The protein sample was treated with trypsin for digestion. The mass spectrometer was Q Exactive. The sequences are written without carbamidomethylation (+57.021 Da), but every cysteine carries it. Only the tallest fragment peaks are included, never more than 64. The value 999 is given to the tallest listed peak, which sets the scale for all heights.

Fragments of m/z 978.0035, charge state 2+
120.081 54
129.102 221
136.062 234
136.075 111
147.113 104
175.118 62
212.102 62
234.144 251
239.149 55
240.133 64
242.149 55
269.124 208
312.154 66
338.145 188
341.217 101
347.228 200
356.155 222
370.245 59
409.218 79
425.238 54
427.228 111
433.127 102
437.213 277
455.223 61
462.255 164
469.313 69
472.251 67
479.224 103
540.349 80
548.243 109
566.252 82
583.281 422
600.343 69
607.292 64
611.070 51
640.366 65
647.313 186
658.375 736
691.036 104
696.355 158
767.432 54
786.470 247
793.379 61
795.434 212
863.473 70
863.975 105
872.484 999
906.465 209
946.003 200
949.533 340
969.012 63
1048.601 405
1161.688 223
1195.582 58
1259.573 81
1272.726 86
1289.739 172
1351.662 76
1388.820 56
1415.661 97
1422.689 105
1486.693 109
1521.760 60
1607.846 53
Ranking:
1) KQLVAGVNYFLDVEM(ox)GR (strong, 90%)
PTMs: oxidation on M15
Elemental formula: C87H139N23O26S
Calculated monoisotopic mass: 1953.9982 Da
Error: -3.0 ppm
Matched intensity: 13%
Bond coverage: 6 of 16
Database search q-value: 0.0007
Neutral mass: 1953.992 Da
Order not shown by the fragments: K1-L3, G6-V7, N8-D12, V13-G16
What each peak is: 120.081 is imm. F; 136.075 is imm. Y; 175.118 is y1; 239.149 is b2-H2O; 240.133 is b2-NH3; 370.245 is b3; 469.313 is b4; 540.349 is b5; 607.292 is y5; 793.379 is y14(2+); 946.003 is prec-CH4SO(2+); 1259.573 is y10; 1351.662 is y12-CH4SO; 1415.661 is y12; 1486.693 is y13; 1521.760 is y14-CH4SO